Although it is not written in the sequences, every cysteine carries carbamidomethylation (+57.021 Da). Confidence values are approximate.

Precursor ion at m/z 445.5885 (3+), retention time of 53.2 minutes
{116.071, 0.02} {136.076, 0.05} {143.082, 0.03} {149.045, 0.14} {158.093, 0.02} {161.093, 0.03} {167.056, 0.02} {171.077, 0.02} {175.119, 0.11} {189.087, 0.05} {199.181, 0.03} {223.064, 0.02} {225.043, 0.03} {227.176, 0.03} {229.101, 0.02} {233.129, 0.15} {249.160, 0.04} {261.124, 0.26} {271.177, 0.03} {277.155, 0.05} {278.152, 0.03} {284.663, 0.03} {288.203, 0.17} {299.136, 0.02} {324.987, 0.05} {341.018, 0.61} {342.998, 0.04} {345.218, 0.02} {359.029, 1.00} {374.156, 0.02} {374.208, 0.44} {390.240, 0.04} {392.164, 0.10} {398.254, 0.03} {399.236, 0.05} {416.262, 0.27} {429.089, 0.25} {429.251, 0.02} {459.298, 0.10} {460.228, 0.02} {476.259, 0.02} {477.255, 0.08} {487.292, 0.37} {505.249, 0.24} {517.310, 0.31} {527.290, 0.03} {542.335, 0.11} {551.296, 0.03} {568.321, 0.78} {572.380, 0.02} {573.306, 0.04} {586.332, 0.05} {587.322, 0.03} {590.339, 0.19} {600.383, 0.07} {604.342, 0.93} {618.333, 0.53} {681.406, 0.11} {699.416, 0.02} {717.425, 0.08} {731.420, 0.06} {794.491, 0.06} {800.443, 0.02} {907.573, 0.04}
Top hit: MPYLLISTQIR (confident, 99%)
Elemental formula: C61H103N15O16S
Calculated monoisotopic mass: 1333.7428 Da
Precursor mass error: +0.7 ppm
Matched intensity: 49%
Source protein: GTP cyclohydrolase 1 feedback regulatory protein (GCHFR, P30047)
Residues: 1-11
Protein's organism: Homo sapiens
Observed mass: 1333.744 Da
Fragment matches:
175.119	y1
288.203	y2
416.262	y3
517.310	y4
604.342	y5
717.425	y6
229.101	b2
392.164	b3
505.249	b4
618.333	b5
731.420	b6
158.093	y1-NH3
271.177	y2-NH3
398.254	y3-H2O
399.236	y3-NH3
586.332	y5-H2O
587.322	y5-NH3
699.416	y6-H2O
374.156	b3-H2O
800.443	b7-H2O
477.255	a4
590.339	a5
374.208	internal PYL
390.240	internal YLL
487.292	internal PYLL
136.076	imm(Y)

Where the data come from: Source organism: Homo sapiens. The proteins were cleaved with trypsin. Fragmentation by HCD.